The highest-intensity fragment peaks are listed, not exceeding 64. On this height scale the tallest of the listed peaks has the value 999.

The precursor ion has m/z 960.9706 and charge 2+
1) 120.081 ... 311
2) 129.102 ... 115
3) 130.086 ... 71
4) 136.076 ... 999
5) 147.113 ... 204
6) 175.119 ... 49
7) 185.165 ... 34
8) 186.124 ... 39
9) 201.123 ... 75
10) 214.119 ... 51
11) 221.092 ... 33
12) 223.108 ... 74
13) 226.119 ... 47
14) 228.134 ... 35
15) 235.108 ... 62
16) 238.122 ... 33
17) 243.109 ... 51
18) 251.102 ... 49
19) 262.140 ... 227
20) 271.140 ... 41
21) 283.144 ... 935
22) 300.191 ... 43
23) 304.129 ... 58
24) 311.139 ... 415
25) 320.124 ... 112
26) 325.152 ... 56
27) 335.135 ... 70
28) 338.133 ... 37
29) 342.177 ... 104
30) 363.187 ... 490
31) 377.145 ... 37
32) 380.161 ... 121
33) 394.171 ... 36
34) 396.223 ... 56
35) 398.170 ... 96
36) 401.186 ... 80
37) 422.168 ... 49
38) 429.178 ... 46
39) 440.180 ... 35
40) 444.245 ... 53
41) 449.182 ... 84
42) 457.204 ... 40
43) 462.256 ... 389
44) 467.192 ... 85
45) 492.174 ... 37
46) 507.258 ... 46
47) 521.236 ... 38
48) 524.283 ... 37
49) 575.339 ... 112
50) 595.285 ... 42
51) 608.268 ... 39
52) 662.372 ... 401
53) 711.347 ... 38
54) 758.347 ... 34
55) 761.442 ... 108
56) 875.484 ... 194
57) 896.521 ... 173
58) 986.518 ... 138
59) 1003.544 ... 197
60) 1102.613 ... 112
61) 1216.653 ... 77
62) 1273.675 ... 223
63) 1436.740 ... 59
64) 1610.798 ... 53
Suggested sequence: YFSSYGNVQNVSIVTDK (0.99)
PTMs: none
Calculated monoisotopic mass: 1919.9265 Da
Share of listed intensity explained: 86%
Peptide ends: one end was not made by the enzyme
Order not fixed by the main ion series: Y1-F2
Ions assigned:
1) 120.081 ... 311 [immonium F]
2) 129.102 ... 115 [y1-H2O]
3) 130.086 ... 71 [y1-NH3]
4) 136.076 ... 999 [immonium Y]
5) 147.113 ... 204 [y1]
6) 175.119 ... 49 [?]
7) 185.165 ... 34 [?]
8) 186.124 ... 39 [int NV-CO]
9) 201.123 ... 75 [int SI]
10) 214.119 ... 51 [int NV]
11) 221.092 ... 33 [int YG]
12) 223.108 ... 74 [int SY-CO]
13) 226.119 ... 47 [?]
14) 228.134 ... 35 [int VQ]
15) 235.108 ... 62 [int FS]
16) 238.122 ... 33 [?]
17) 243.109 ... 51 [int QN]
18) 251.102 ... 49 [int SY]
19) 262.140 ... 227 [y2]
20) 271.140 ... 41 [int GNV]
21) 283.144 ... 935 [a2]
22) 300.191 ... 43 [int VSI]
23) 304.129 ... 58 [?]
24) 311.139 ... 415 [b2]
25) 320.124 ... 112 [int SSY-H2O]
26) 325.152 ... 56 [?]
27) 335.135 ... 70 [int YGN]
28) 338.133 ... 37 [int SSY]
29) 342.177 ... 104 [int NVQ]
30) 363.187 ... 490 [y3]
31) 377.145 ... 37 [?]
32) 380.161 ... 121 [b3-H2O]
33) 394.171 ... 36 [?]
34) 396.223 ... 56 [?]
35) 398.170 ... 96 [b3]
36) 401.186 ... 80 [?]
37) 422.168 ... 49 [int SYGN]
38) 429.178 ... 46 [?]
39) 440.180 ... 35 [?]
40) 444.245 ... 53 [y4-H2O]
41) 449.182 ... 84 [?]
42) 457.204 ... 40 [?]
43) 462.256 ... 389 [y4]
44) 467.192 ... 85 [b4-H2O]
45) 492.174 ... 37 [?]
46) 507.258 ... 46 [?]
47) 521.236 ... 38 [?]
48) 524.283 ... 37 [?]
49) 575.339 ... 112 [y5]
50) 595.285 ... 42 [?]
51) 608.268 ... 39 [?]
52) 662.372 ... 401 [y6]
53) 711.347 ... 38 [?]
54) 758.347 ... 34 [?]
55) 761.442 ... 108 [y7]
56) 875.484 ... 194 [y8]
57) 896.521 ... 173 [?]
58) 986.518 ... 138 [y9-NH3]
59) 1003.544 ... 197 [y9]
60) 1102.613 ... 112 [y10]
61) 1216.653 ... 77 [y11]
62) 1273.675 ... 223 [y12]
63) 1436.740 ... 59 [y13]
64) 1610.798 ... 53 [y15]

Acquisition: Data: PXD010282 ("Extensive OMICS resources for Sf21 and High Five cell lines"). Species listed for the study: Spodoptera frugiperda and Trichoplusia ni. The sample: strain: Sf21; material: cells; extract: tryptic peptides, high pH reversed-phase prefractionated; method: MaxQuant Andromeda peak list, HCD FTMS. The digesting enzyme was trypsin. Where isotope peaks gave a fragment's charge, it was converted to its singly charged m/z.